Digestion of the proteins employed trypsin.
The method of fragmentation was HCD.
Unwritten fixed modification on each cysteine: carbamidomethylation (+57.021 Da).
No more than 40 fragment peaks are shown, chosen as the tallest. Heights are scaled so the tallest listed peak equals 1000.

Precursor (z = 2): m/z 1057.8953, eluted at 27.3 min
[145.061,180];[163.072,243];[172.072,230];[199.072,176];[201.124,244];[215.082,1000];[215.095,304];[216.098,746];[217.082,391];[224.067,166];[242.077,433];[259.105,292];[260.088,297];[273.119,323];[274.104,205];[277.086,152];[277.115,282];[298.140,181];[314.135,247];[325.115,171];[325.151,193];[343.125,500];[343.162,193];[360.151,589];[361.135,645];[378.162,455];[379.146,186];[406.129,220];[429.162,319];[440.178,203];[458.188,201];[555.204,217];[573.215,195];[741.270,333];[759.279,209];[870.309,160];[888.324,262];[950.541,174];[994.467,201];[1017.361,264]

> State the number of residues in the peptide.
A total of 20 residues.

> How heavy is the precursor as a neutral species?
By the relation M = (m/z − 1.00728) × 2, M is 2113.776 Da.

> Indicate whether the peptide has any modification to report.
Yes. The peptide carries the following: oxidation on M11.

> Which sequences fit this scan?
SGPTDDGEEEM[Oxidation]EEDTVTNGS
Reliability: 99%

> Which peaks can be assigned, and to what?
b2	145.061
y2	163.072
internal-NG	172.072
internal-TD-H2O	199.072
internal-TV	201.124
internal-TN	216.098
internal-TD	217.082
y3-H2O	259.105
y3-NH3	260.088
internal-TNG	273.119
internal-EM[Oxidation]	277.086
y3	277.115
internal-PTD	314.135
b4-H2O	325.151
b4	343.162
y4-H2O	360.151
y4-NH3	361.135
y4	378.162
internal-EEM[Oxidation]	406.129
internal-PTDD	429.162
b5-H2O	440.178
b5	458.188
b6-H2O	555.204
b6	573.215
b8-H2O	741.270
b8	759.279
b9-H2O	870.309
b9	888.324
b10	1017.361

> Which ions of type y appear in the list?
y2, y3 and y4.

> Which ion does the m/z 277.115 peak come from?
Ion: y3. m/z: 277.115. Corresponds to the last 3 residues (NGS), charge 1+.